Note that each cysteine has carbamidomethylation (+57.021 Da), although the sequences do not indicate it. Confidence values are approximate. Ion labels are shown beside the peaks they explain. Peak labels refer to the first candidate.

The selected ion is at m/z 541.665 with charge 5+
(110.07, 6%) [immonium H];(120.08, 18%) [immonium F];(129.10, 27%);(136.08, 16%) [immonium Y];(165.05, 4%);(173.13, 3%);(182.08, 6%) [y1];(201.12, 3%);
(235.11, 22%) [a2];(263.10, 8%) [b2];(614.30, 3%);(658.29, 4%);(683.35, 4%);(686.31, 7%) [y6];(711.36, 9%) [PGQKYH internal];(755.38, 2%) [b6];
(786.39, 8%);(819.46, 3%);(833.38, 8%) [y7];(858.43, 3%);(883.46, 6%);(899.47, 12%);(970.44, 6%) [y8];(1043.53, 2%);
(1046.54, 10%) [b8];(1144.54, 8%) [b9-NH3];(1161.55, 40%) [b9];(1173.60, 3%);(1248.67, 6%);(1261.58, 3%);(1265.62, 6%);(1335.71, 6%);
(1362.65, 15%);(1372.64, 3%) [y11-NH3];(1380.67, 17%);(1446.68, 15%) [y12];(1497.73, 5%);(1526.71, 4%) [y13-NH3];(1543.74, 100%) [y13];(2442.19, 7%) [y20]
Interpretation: DFLKNHKYDPGQKYHFGKFGDY (confident)
Chemical formula: C128H174N32O34
Explained intensity: 67%
Bonds covered: 9 of 21
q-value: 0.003
Organism: Mus musculus

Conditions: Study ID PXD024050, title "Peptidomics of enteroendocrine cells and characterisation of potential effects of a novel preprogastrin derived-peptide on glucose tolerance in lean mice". The sample material stems from Mus musculus. Proteolytic digestion was not part of the sample preparation. Which instrument? Q Exactive.